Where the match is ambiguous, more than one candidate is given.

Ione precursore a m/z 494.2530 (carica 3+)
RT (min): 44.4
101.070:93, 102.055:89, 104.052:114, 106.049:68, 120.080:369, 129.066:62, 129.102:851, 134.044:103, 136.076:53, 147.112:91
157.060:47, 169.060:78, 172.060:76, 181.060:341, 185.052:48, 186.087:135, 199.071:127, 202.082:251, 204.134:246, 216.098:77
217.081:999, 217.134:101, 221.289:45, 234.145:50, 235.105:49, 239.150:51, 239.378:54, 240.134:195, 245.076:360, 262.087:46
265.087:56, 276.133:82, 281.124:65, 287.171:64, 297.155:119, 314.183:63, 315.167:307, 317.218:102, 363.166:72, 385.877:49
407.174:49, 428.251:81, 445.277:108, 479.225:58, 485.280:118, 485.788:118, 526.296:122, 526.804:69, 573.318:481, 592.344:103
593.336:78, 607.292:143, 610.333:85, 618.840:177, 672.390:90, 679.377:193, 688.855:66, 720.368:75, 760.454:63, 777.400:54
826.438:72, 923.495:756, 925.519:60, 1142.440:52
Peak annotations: 147.112 = y1 +K, 204.134 = y2 +G, 317.218 = y3 +I, 445.277 = y4 +Q, 592.344 = y5 +F, 679.377 = y6 +S, 826.438 = y7 +F, 923.495 = y8 +P, 526.296 = y9²⁺ +K, 618.840 = y11²⁺ +GQ, 245.076 = b2 +DE, 129.102 = y1-H2O, 428.251 = y4-NH3, 217.081 = a2, 186.087 = int(GQ), 235.105 = int(FS), 276.133 = int(FQ), 314.183 = int(GQK), 363.166 = int(SFQ), 479.225 = int(PFSF), 720.368 = int(PFSFQI), 101.070 = Imm-Q, 102.055 = Imm-E, 120.080 = Imm-F
Potential peptides:
* DEGQKPFSFQIGK, probability 0.99
Calculated monoisotopic mass: 1479.7358 Da | Precursor error: +0.9 ppm | Intensity explained: 56% | Backbone bonds with an ion: 10 of 12 | Protein match: Peptidyl-prolyl cis-trans isomerase FKBP12 (FKBP12, Q8LGG0) | Position in protein: 44-56 | Protein's organism: Arabidopsis thaliana | Observed mass: 1479.737 Da | Residues whose order the peaks leave open: D1-E2, G3-Q4

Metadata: Organism: Arabidopsis thaliana. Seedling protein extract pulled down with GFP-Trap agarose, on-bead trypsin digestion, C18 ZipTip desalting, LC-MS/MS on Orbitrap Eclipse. Sample conditions: material: seedlings; time: 1 week old; genotype: wild type; treatment: GFP-Trap pull-down; extract: GFP-Trap immunoprecipitate, on-bead digest. Digestion: trypsin. Instrument: Orbitrap Eclipse (fragmentation by HCD).